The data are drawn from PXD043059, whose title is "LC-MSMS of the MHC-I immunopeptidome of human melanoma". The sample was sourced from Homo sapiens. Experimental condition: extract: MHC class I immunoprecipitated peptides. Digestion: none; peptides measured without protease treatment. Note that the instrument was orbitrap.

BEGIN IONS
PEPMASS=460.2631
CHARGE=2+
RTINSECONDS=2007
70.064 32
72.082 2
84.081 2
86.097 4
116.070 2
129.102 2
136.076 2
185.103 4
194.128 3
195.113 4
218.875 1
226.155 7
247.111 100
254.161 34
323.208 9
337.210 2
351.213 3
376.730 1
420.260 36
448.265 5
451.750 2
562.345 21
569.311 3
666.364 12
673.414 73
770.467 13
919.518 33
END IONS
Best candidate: PRPPPKPM
Est. probability: 0.99
Modifications: none | Elemental formula: C42H70N12O9S | Precursor error: +0.8 ppm | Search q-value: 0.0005 | Neutral mass: 918.512 Da
Labelled peaks:
  70.064 P immonium
  84.081 K-NH3 immonium
  195.113 internal-PP
  226.155 internal-PK
  247.111 y2
  254.161 b2
  323.208 internal-PPK
  337.210 b6^2+
  351.213 b3
  376.730 b7-H2O^2+
  420.260 internal-PPPK
  448.265 b4
  451.750 parent-NH3^2+
  569.311 y5
  666.364 y6
  673.414 b6
  770.467 b7
  919.518 parent